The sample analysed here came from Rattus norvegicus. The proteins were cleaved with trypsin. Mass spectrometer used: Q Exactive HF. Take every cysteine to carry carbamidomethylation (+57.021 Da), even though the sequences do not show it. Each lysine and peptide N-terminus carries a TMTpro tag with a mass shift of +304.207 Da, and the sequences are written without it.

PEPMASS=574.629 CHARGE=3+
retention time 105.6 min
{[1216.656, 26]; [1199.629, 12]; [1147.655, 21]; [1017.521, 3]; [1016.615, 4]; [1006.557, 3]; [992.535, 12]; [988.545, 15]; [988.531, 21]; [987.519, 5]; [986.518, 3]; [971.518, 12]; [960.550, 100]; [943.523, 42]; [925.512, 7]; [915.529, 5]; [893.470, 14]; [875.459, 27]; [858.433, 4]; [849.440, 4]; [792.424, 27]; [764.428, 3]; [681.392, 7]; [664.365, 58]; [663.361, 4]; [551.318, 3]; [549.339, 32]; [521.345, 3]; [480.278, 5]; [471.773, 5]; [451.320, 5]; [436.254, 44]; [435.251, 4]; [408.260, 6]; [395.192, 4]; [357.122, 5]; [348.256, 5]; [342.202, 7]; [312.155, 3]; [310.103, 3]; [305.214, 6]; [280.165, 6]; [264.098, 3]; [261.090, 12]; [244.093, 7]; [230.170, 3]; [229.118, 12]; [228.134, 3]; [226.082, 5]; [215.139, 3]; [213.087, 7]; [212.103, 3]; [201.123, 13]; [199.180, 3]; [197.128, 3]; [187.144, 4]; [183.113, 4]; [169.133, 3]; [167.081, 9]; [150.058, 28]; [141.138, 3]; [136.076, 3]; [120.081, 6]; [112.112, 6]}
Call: none found
Observed mass: 1720.865 Da